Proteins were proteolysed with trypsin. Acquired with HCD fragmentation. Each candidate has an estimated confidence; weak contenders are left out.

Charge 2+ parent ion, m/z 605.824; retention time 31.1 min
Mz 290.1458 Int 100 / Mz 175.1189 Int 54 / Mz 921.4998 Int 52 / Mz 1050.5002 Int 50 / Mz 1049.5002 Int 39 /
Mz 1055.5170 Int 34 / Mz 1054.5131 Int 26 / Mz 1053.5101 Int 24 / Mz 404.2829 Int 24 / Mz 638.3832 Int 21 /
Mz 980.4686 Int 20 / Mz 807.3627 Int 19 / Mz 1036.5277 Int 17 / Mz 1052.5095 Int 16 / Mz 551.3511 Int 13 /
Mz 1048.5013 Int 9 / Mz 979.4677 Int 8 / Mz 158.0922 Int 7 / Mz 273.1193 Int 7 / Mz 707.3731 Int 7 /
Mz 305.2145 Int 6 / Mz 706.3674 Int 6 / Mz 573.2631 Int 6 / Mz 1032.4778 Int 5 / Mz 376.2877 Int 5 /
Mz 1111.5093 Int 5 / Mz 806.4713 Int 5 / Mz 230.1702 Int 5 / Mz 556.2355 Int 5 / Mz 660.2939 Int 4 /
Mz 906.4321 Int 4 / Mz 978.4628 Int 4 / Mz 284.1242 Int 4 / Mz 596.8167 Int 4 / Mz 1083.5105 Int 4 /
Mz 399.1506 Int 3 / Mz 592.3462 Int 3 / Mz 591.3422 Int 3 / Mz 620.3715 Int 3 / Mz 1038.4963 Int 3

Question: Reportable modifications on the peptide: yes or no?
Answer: Yes, report a TMTpro tag on the N-terminus.

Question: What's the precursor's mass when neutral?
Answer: It is 1209.633 Da, since (m/z − 1.00728) × 2 gives that value.

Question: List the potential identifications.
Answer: (+304.21)-VFSPADDR
Estimated confidence: 99%
Could also be: none found

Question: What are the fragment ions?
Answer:
y1 175.1189
y2 290.1458
y5 573.2631
y6 660.2939
y7 807.3627
b1 404.2829
b2 551.3511
b3 638.3832
b5 806.4713
b6 921.4998
b7 1036.5277
y1-NH3 158.0922
y2-NH3 273.1193
y5-NH3 556.2355
b3-H2O 620.3715
a1 376.2877
prec-H2O++ 596.8167
internal-PAD 284.1242
internal-PADD 399.1506
intact tag 305.2145

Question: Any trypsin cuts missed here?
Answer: No, none.

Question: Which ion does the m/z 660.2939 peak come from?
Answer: Identity of m/z 660.2939: y6 - the last 6 residues (SPADDR), charge 1+.

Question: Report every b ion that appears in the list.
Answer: b1, b2, b3, b5, b6 and b7.

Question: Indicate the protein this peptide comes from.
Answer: Secernin-1 (Scrn1, Q9CZC8), residues 225 to 232.